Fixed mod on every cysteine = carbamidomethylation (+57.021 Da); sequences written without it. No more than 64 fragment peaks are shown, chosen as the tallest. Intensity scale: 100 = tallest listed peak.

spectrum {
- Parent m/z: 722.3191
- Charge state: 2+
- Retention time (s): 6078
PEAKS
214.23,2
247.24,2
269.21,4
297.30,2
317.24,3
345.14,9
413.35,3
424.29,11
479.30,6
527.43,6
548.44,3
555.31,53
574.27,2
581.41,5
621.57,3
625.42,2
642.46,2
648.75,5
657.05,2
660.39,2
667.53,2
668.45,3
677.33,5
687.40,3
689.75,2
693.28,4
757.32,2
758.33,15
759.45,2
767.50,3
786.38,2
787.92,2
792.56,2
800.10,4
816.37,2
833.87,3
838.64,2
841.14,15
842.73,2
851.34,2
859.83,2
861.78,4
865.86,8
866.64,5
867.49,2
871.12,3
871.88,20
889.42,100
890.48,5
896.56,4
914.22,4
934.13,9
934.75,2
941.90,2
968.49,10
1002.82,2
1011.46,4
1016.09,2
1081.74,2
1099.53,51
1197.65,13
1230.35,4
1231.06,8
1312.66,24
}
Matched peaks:
ion	m/z
y(2)	247.24
y(6)	677.33
y(8)	889.42
y(10)	1099.53
b(3)	214.23
b(4)	345.14
b(6)	555.31
b(8)	767.50
b(9)	896.56
b(10)	1011.46
b(12)	1197.65
b(13)	1312.66
b(5)-H2O	424.29
a(4)	317.24
a(6)	527.43
y(8) M+1	890.48
Putative peptide: AAAMPLPDEDDADL
Reliability: 99%
Modifications: none
Formula: C60H94N14O25S
Monoisotopic mass: 1442.6235 Da
Precursor error: +0.1 ppm
Intensity explained: 59%
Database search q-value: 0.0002
Observed mass: 1442.624 Da

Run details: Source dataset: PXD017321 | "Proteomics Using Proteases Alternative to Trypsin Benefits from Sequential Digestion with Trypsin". This one is from Schizosaccharomyces pombe OY26. The sample: strain: oy26; material: whole cell lysate; extract: in-gel digest with GluC. Protease for the digest: Glu-C. Fragmentation by CID; spectra measured on LTQ Orbitrap Elite. MS2 resolution: low (0.5 m/z tolerance).